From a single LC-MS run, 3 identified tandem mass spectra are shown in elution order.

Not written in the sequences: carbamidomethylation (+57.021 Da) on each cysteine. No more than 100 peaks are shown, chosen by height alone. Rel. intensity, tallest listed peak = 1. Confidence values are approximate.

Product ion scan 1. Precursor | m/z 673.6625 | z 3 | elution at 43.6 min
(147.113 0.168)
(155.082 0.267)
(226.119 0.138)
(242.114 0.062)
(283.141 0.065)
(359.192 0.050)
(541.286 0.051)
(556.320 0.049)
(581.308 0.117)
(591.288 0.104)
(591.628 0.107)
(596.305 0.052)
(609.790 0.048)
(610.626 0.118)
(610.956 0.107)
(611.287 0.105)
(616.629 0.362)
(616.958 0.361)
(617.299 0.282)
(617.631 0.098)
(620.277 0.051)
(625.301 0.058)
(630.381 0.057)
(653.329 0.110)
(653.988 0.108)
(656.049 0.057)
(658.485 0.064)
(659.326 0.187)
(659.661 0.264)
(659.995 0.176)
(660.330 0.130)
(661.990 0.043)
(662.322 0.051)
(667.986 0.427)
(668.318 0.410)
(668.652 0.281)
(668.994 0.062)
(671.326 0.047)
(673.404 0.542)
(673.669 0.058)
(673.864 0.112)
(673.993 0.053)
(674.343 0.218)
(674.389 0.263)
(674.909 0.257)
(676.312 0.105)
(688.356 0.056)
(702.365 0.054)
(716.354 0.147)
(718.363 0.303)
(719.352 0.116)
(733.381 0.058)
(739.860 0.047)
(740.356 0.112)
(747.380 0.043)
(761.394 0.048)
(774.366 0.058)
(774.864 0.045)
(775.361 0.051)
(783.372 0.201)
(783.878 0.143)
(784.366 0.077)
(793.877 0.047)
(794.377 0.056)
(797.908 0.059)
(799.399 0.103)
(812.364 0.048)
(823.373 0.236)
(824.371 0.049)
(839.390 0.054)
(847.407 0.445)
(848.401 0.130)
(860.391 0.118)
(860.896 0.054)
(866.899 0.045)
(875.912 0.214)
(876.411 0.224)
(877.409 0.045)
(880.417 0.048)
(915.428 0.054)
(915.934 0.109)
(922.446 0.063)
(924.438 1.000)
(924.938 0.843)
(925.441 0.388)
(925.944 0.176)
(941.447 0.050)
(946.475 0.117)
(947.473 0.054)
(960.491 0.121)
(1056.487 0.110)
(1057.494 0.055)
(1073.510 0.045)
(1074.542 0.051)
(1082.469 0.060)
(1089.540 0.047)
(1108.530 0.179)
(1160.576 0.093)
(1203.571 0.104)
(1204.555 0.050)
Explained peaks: y1 = 147.113 | b3-17(2+) = 155.082 | int. PGQ = 283.141 | y4 = 581.308 | y15(3+) = 616.629 | y15(3+) M+1 = 616.958 | y15(3+) M+2 = 617.299 | y15(3+) M+3 = 617.631 | precursor-17(3+) = 667.986 | precursor-17(3+) M+1 = 668.318 | precursor-17(3+) M+2 = 668.652 | b6-17 = 671.326 | b6 = 688.356 | y5 = 718.363 | y11(2+) = 739.860 | y12-18(2+) = 774.366 | y12-18(2+) M+1 = 774.864 | y12-18(2+) M+2 = 775.361 | y12(2+) = 783.372 | y12(2+) M+1 = 783.878 | y6 = 847.407 | y14-18(2+) = 866.899 | y14(2+) = 875.912 | y14(2+) M+1 = 876.411 | y15-18(2+) = 915.428 | y15-17(2+) = 915.934 | y15(2+) = 924.438 | y15(2+) M+1 = 924.938 | y15(2+) M+2 = 925.441 | y15(2+) M+3 = 925.944 | y7 = 946.475 | y7 M+1 = 947.473 | b9-17 = 1056.487 | b9-17 M+1 = 1057.494 | b9 = 1073.510 | y8 = 1074.542 | y9 = 1203.571
Proposed peptides:
  (carb)-KPGQSFQEQVEHYRDK - confident, 99%
Theoretical neutral mass: 2017.9606 Da
Explained intensity: 55%

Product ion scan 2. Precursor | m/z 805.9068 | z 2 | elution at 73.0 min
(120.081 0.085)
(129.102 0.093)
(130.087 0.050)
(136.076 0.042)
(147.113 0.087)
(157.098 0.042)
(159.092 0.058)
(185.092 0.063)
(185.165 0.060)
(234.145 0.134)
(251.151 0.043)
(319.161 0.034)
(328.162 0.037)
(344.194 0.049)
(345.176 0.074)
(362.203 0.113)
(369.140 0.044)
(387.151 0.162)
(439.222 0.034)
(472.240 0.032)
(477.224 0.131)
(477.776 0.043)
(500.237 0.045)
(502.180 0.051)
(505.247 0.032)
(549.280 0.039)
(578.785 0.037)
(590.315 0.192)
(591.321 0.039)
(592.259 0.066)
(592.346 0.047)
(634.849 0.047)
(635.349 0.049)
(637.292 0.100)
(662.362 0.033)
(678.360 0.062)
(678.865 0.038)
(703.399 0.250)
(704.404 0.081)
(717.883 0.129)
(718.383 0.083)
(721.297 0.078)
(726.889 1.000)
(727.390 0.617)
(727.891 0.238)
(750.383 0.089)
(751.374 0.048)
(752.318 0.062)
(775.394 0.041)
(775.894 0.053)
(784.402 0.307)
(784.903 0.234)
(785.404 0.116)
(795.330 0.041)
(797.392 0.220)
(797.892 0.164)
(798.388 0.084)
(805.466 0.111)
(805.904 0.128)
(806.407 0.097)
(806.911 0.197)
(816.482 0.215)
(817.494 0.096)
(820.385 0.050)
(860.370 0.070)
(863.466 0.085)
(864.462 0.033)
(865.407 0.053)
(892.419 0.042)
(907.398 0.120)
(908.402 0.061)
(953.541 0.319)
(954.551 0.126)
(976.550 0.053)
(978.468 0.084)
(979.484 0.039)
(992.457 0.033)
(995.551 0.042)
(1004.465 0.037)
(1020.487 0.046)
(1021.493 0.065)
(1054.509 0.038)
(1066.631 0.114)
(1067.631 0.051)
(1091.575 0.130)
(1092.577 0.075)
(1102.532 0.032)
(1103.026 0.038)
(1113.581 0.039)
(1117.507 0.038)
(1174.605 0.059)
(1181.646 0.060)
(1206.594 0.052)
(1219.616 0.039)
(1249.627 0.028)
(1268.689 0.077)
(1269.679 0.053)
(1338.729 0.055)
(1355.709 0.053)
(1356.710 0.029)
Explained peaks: y1-18 = 129.102 | y1-17 = 130.087 | y1 = 147.113 | int. PS-28 = 157.098 | int. PS = 185.092 | y2 = 234.145 | int. LH = 251.151 | y3-18 = 344.194 | y3-17 = 345.176 | y3 = 362.203 | int. PSSD = 387.151 | y4 = 477.224 | int. PSSDL = 500.237 | y5 = 590.315 | y5 M+1 = 591.321 | y11(2+) = 634.849 | y11(2+) M+1 = 635.349 | int. PSSDLH = 637.292 | y12(2+) = 678.360 | y12(2+) M+1 = 678.865 | y6 = 703.399 | y6 M+1 = 704.404 | y13-18(2+) = 717.883 | y13-18(2+) M+1 = 718.383 | y13(2+) = 726.889 | y13(2+) M+1 = 727.390 | y13(2+) M+2 = 727.891 | b7 = 795.330 | precursor-17(2+) = 797.392 | precursor-17(2+) M+1 = 797.892 | precursor-17(2+) M+2 = 798.388 | precursor(2+) = 805.904 | precursor(2+) M+1 = 806.407 | y7 = 816.482 | y8 = 953.541 | y8 M+1 = 954.551 | b9 = 1021.493 | y9 = 1066.631 | y9 M+1 = 1067.631 | y10 = 1181.646 | y11 = 1268.689 | y12 = 1355.709 | y12 M+1 = 1356.710
Proposed peptides:
  (carb)-DPSSDLHLLLDQSK - confident, 99%
Theoretical neutral mass: 1609.7948 Da
Explained intensity: 61%

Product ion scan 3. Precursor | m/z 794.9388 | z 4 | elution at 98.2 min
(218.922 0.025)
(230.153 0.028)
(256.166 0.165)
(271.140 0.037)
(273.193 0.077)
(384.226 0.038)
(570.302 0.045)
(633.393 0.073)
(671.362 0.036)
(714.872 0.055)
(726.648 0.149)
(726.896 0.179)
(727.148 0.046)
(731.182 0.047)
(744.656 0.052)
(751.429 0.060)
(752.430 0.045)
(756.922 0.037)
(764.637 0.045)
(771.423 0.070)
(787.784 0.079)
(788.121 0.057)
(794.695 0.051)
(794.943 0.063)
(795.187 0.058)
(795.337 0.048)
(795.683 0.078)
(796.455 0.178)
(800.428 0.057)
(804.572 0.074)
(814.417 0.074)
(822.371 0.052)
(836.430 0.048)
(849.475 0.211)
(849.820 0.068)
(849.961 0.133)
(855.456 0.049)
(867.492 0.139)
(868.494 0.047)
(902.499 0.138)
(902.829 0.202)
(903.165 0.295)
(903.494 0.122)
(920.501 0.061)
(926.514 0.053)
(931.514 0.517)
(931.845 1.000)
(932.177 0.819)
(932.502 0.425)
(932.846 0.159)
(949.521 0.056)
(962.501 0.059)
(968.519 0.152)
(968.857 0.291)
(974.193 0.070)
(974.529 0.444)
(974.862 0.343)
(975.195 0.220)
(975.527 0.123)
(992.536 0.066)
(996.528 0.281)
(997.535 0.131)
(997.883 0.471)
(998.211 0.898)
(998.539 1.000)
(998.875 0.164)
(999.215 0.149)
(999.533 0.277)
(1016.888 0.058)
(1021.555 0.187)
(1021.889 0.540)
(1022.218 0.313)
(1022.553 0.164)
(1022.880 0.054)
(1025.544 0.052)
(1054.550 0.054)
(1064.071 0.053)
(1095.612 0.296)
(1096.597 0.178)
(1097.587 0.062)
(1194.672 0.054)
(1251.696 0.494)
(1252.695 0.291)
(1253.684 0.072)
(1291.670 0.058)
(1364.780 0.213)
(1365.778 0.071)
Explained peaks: b3 = 256.166 | int. AAQ = 271.140 | b4 = 384.226 | y6 = 633.393 | y14(2+) = 751.429 | y21(3+) = 787.784 | y21(3+) M+1 = 788.121 | precursor(4+) = 794.695 | precursor(4+) M+1 = 794.943 | y8-18 = 849.475 | y8 = 867.492 | y8 M+1 = 868.494 | y24(3+) = 902.499 | y24(3+) M+1 = 902.829 | y24(3+) M+2 = 903.165 | y24(3+) M+3 = 903.494 | y25(3+) = 931.514 | y25(3+) M+1 = 931.845 | y25(3+) M+2 = 932.177 | y26(3+) = 974.193 | y26(3+) M+1 = 974.529 | y26(3+) M+2 = 974.862 | y26(3+) M+3 = 975.195 | y9 = 996.528 | y9 M+1 = 997.535 | y27(3+) = 997.883 | y27(3+) M+1 = 998.211 | y27(3+) M+2 = 998.539 | y27(3+) M+3 = 998.875 | y28(3+) = 1021.555 | y28(3+) M+1 = 1021.889 | y28(3+) M+2 = 1022.218 | y28(3+) M+3 = 1022.553 | y10 = 1095.612 | b11-18 = 1096.597 | y11 = 1194.672 | y12 = 1251.696 | y12 M+1 = 1252.695 | b12-17 = 1253.684 | y13 = 1364.780 | y13 M+1 = 1365.778
Proposed peptides:
  LAAQSCALSLVRQLYHLGVVEAYSGLTKK with an M+1 precursor - fairly confident, 85%
Theoretical neutral mass: 3174.7223 Da
Explained intensity: 73%

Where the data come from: The sample was sourced from Homo sapiens. Recorded for this sample: strain: U2OS; treatment: untreated; time: 0 h; extract: His10-SUMO-2 conjugate purification (denaturing). Digestion was done with trypsin. Acquired with HCD fragmentation.